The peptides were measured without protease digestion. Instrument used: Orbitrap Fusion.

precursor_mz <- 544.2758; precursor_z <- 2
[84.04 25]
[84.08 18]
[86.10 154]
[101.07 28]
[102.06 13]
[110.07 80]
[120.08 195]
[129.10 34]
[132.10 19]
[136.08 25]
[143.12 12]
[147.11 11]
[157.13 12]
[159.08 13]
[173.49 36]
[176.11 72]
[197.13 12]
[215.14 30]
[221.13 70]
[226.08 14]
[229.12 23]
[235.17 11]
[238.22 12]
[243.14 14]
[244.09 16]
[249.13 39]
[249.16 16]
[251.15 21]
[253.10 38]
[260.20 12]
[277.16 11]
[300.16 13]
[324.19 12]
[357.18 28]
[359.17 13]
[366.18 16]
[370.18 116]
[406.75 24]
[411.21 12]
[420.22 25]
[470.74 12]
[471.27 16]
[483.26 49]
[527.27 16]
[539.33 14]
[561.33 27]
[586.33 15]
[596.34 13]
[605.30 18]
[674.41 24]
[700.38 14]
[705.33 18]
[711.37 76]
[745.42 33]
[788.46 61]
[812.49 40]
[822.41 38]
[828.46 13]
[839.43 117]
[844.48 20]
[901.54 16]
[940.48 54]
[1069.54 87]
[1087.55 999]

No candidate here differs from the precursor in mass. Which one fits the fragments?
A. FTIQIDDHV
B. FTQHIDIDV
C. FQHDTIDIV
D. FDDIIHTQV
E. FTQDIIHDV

Answer: E
b and y ions with a match: 6 for A, 6 for B, 2 for C, 2 for D and 10 for E.

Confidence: 0.99
Identified fragments: {"immonium Q-NH3": 84.04, "immonium L/I": 86.10, "immonium Q": 101.07, "immonium H": 110.07, "immonium F": 120.08, "a2": 221.13, "b2": 249.13, "internal-QDI": 357.18, "b3-H2O": 359.17, "internal-IHD": 366.18, "y3": 370.18, "y7-H2O++": 411.21, "y7++": 420.22, "y8++": 470.74, "y4": 483.26, "y5": 596.34, "b5": 605.30, "b6-H2O": 700.38, "y6": 711.37, "y7-NH3": 822.41, "y7": 839.43, "y8": 940.48, "p": 1087.55}